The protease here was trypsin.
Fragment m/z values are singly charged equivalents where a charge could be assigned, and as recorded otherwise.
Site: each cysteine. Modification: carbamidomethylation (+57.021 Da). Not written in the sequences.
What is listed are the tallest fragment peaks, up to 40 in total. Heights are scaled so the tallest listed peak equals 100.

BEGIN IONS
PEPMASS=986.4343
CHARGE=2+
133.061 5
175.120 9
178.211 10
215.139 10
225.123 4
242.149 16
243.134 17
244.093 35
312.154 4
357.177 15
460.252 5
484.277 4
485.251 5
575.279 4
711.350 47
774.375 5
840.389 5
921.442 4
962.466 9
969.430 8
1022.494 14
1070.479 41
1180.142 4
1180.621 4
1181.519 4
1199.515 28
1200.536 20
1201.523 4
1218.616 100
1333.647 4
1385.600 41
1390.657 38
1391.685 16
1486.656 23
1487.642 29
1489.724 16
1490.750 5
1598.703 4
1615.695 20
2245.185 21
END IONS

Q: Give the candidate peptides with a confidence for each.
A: {"DQLETWETEEPEYFR": 0.99}

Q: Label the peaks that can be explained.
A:
mz,ion
175.120,y1+
485.251,y3+
711.350,y5+
840.389,y6+
969.430,y7+
1070.479,y8+
1199.515,y9+
1385.600,y10+
1486.656,y11+
1615.695,y12+
244.093,b2+
357.177,b3+
1181.519,y9-H2O+
215.139,int(LE-CO)
225.123,int(LE-H2O)
242.149,int(QL)
243.134,int(LE)